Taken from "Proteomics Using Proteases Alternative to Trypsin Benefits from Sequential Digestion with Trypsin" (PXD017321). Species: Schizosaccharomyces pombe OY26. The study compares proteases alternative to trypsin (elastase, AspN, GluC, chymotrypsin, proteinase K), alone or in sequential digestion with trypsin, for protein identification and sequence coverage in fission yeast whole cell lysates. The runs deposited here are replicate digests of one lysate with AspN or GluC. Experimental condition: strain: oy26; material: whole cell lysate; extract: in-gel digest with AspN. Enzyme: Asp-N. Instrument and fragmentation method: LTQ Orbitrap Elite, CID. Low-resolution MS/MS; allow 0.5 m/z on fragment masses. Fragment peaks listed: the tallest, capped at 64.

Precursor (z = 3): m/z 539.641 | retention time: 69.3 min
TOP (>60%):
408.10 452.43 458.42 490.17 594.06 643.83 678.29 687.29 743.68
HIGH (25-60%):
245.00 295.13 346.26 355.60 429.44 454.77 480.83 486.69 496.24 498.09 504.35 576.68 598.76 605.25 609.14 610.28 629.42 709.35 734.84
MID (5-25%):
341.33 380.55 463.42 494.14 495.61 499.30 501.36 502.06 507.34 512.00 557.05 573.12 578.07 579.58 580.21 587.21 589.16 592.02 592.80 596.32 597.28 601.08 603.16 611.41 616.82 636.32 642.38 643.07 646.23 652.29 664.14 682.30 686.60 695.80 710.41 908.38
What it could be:
1. DRIPKVPENHVSLI [99%]
Mods: none
Calculated mass: 1615.9046 Da
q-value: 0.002
Protein match: Uncharacterized FAD-binding protein C12C2.03c (SPBC12C2.03c, Q09744)
Position in protein: 89-102
Organism: Schizosaccharomyces pombe
Measured neutral mass: 1615.901 Da
Stretches of unproven order: D1-I3, P4-K5, P7-E8, N9-H10
Assignments:
- y2, 245.00
- y6, 682.30
- y8, 908.38
- y8++, 454.77
- y9++, 504.35
- y11++, 616.82
- b6, 709.35
- b10++, 594.06
- b11++, 643.83
- b12++, 687.29
- b12+++, 458.42
- b13++, 743.68
- b6 13C, 710.41